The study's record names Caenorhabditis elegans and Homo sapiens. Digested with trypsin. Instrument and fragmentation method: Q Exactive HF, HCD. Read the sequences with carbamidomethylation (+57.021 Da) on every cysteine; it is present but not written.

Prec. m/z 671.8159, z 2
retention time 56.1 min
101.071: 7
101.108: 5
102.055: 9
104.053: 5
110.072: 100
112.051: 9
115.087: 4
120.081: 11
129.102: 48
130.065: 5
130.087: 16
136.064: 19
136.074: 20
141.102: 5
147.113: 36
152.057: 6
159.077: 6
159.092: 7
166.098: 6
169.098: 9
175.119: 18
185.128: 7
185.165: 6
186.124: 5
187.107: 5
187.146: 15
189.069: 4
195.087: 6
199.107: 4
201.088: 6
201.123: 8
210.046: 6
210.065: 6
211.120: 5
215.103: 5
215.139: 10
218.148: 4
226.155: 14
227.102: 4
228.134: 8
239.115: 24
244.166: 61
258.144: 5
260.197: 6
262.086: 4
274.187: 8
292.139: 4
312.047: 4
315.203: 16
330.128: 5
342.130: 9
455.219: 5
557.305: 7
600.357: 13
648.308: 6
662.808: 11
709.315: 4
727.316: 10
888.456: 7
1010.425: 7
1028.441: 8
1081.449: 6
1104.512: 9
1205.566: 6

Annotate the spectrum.
imm(K) 101.108 | imm(H) 110.072 | y1-H2O 129.102 | y1-NH3 130.087 | int(AP-CO) 141.102 | y1 147.113 | imm(W) 159.092 | int(AP) 169.098 | int(TL-CO) 187.146 | a2 211.120 | int(TL) 215.139 | y2-H2O 226.155 | int(LN) 228.134 | b2 239.115 | y2 244.166 | int(TC) 262.086 | y3 315.203 | precursor-H2O²⁺ 662.808 | b6-H2O 709.315 | b6 727.316 | b8-H2O 1010.425 | b9-H2O 1081.449 | y9 1104.512 | y10 1205.566

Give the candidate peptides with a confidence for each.
HTCTLNWDAPK
Reliability: confident, 99%

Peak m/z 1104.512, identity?
What appears at m/z 1104.512 is y9, namely the last 9 residues (CTLNWDAPK), charge 1+.